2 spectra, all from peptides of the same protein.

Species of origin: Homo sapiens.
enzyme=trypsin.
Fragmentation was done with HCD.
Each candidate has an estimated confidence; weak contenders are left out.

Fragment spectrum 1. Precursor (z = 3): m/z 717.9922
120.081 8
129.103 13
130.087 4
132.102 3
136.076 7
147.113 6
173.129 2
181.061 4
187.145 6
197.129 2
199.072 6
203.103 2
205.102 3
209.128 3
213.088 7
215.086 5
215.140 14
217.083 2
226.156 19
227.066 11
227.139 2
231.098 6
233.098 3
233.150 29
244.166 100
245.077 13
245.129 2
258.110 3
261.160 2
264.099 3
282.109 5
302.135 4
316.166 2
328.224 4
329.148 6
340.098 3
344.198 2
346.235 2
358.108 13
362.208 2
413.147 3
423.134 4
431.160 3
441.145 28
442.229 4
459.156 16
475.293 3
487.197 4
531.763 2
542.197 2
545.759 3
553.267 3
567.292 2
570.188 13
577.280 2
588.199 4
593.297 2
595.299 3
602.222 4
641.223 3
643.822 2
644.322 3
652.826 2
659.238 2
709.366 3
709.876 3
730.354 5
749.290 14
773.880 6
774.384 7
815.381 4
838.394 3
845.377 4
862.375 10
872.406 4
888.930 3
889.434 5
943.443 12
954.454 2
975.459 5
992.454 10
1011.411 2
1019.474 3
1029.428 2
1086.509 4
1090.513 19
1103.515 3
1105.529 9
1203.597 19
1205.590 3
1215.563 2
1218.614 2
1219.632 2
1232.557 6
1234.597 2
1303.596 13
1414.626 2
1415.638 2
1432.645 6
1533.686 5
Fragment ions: 120.081 [imm F], 129.103 [y1-H2O], 130.087 [y1-NH3], 147.113 [y1], 217.083 [a2], 226.156 [y2-H2O], 227.066 [b2-H2O], 227.139 [y2-NH3], 244.166 [y2], 245.077 [b2], 302.135 [int. TEA], 329.148 [int. AEQ], 358.108 [b3-H2O], 442.229 [int. AEQI], 459.156 [b4-H2O], 487.197 [int. DHFS], 553.267 [y9++], 588.199 [b5-H2O], 593.297 [y5], 659.238 [b6-H2O], 730.354 [y6], 773.880 [y13++], 774.384 [y13++ isotope], 838.394 [y14++], 845.377 [y7], 888.930 [y15++], 889.434 [y15++ isotope], 954.454 [y16++], 992.454 [y8], 1029.428 [b9-H2O], 1105.529 [y9], 1218.614 [y10]
Proposed peptides:
#1 EDMTEAEQIIFDHFSDPK | 99%

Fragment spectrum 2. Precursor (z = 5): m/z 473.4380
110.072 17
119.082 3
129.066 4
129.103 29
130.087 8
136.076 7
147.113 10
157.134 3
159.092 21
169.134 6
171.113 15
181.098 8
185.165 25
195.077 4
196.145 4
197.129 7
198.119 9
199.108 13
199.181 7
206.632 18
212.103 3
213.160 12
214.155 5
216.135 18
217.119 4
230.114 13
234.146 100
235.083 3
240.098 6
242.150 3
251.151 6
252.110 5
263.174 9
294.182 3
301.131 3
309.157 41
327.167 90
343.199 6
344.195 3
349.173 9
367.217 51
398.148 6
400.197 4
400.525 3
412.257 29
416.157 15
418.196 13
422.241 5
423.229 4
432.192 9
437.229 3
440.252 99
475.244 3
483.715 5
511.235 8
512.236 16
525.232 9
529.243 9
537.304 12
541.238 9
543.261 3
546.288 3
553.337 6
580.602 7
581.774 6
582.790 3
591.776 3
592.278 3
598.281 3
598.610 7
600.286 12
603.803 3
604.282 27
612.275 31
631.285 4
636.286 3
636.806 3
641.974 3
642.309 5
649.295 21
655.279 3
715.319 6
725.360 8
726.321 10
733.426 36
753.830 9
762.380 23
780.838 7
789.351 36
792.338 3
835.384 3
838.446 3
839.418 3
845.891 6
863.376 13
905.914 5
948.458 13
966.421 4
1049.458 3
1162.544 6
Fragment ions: 110.072 [imm H], 129.066 [int. AG], 129.103 [y1-H2O], 130.087 [y1-NH3], 136.076 [imm Y], 147.113 [y1], 159.092 [imm W], 171.113 [a2], 181.098 [b2-H2O], 199.108 [b2], 212.103 [int. TQ-H2O], 214.155 [int. QI-CO], 216.135 [y2-H2O], 217.119 [y2-NH3], 230.114 [int. TQ], 234.146 [y2], 242.150 [int. QI], 251.151 [int. LH], 252.110 [int. NH], 301.131 [int. HY], 309.157 [b3-H2O], 327.167 [b3], 343.199 [int. TQI], 349.173 [y3], 400.197 [int. AGDR], 400.525 [y9+++], 412.257 [a4], 416.157 [int. HYD], 422.241 [b4-H2O], 423.229 [b4-NH3], 437.229 [int. HWL], 440.252 [b4], 512.236 [y4], 529.243 [int. LHYD], 543.261 [y8++], 553.337 [b5], 580.602 [y14+++], 591.776 [y9-NH3++], 592.278 [y9-NH3++ isotope], 600.286 [y9++], 604.282 [y15+++], 631.285 [y5-H2O], 641.974 [y16+++], 642.309 [y16+++ isotope], 649.295 [y5], 762.380 [y6], 905.914 [y15++], 948.458 [y7]
Proposed peptides:
#1 PTQIIAGDRPDNHWLHYDSK | 99%

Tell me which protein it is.
Proteasome activator complex subunit 4 (PSME4, Q14997).